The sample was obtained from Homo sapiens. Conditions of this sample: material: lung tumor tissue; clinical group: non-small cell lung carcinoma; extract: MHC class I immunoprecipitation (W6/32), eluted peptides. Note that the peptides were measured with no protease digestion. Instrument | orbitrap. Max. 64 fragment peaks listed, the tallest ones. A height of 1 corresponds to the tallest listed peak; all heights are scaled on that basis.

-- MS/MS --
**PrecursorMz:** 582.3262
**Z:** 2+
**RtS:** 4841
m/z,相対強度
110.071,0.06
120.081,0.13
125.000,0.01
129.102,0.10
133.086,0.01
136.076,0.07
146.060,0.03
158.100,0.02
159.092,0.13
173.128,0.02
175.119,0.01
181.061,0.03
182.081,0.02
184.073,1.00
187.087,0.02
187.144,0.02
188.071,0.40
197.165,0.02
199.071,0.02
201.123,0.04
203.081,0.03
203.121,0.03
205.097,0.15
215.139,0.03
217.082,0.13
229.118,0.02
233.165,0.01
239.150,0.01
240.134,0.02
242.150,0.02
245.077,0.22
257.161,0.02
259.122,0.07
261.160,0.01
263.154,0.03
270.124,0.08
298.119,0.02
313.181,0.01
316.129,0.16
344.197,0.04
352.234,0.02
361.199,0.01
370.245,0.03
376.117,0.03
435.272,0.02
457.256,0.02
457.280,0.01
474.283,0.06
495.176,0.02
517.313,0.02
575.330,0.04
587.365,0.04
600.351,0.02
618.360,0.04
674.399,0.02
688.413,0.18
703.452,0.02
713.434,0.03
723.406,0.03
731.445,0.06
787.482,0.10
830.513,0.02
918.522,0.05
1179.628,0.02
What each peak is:
316.13	y2-H2O
205.10	y1
159.09	imm. W
120.08	imm. F
731.45	b6
618.36	b5
713.43	b6-H2O
370.25	b3
240.13	b2-NH3
600.35	b5-H2O
703.45	a6
830.51	b7
187.09	y1-H2O
517.31	b4
257.16	b2
352.23	b3-H2O
239.15	b2-H2O
Best hit: KQLFTLVEW
Conf.: 99%
Alternative assignments: none in contention
Modifications: none; Precursor error: -0.7 ppm; Explained intensity: 22%; Cleavages seen: 7 of 8; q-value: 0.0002; Observed mass: 1162.638 Da; Residues whose order the peaks leave open: K1-Q2